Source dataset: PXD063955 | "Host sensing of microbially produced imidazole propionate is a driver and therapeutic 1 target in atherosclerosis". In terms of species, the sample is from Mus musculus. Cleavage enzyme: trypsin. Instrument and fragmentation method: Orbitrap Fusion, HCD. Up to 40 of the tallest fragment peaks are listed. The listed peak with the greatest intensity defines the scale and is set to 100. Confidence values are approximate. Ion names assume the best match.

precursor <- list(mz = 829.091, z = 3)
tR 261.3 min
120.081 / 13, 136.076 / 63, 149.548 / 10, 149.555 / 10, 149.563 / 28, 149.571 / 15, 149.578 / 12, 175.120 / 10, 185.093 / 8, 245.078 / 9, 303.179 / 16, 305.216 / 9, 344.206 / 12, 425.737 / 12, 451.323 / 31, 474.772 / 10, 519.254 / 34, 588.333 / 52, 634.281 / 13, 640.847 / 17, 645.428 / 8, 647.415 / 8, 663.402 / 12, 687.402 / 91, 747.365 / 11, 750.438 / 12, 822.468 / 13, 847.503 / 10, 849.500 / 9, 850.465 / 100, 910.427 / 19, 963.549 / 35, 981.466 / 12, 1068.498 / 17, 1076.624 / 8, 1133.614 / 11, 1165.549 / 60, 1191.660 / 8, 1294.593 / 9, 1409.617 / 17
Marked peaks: [(175.12, "y1 +R"), (303.18, "y2 +Q"), (519.25, "y4 +SE"), (634.28, "y5 +D"), (747.37, "y6 +L"), (910.43, "y7 +Y"), (981.47, "y8 +A"), (1068.50, "y9 +S"), (1165.55, "y10 +P"), (1294.59, "y11 +E"), (1409.62, "y12 +D"), (588.33, "b3 +(+304.21)-PAD"), (687.40, "b4 +V"), (850.47, "b5 +Y"), (963.55, "b6 +L"), (1076.62, "b7 +I"), (1191.66, "b8 +D"), (822.47, "a5"), (185.09, "int PS"), (245.08, "int DE"), (136.08, "Imm-Y"), (305.22, "whole tag")]
Top candidate: (+304.21)-PADVYLIDEPSAYLDSEQR
Confidence in the match: confident, 99%
Intensity explained: 72%
Order not fixed by the main ion series: P1-D3, S16-E17